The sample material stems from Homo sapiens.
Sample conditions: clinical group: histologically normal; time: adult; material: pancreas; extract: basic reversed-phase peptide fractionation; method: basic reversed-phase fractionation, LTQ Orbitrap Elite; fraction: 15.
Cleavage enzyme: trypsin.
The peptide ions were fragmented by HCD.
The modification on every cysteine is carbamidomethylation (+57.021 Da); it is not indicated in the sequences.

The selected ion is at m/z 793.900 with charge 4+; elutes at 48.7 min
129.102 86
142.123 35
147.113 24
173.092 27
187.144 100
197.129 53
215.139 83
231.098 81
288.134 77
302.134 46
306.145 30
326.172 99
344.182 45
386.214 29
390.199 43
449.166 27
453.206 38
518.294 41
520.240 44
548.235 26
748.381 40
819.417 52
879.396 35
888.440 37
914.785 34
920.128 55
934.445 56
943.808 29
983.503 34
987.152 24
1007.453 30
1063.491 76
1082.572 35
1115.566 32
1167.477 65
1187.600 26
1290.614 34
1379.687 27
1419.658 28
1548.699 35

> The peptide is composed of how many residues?
A total of 29 residues.

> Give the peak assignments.
y1-H2O (129.102) | y1 (147.113) | internal AT (173.092) | a2 (187.144) | b2-H2O (197.129) | b2 (215.139) | internal TE (231.098) | internal TEA (302.134) | b3-H2O (326.172) | b3 (344.182) | y4 (390.199) | y5 (518.294) | y7 (748.381) | y8 (819.417) | y16++ (888.440) | y25+++ (920.128) | y9 (934.445) | y26+++ (943.808) | y10 (1063.491) | y21++ (1187.600) | y12 (1290.614) | y25++ (1379.687) | y13 (1419.658) | y14 (1548.699)

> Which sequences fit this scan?
ITEAPASEKEIVEVKEENIEDATEKGGEK
Estimated probability: 0.99
Lower-ranked matches: none

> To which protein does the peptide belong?
High mobility group nucleosome-binding domain-containing protein 5 (HMGN5, P82970), residues 87 to 115.

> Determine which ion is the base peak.
The ion at m/z 187.144 is a2, corresponding to the first 2 residues (IT), charge 1+, minus CO.

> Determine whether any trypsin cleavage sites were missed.
3, C-terminal to K9, K15 and K25.

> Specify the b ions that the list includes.
b2 and b3.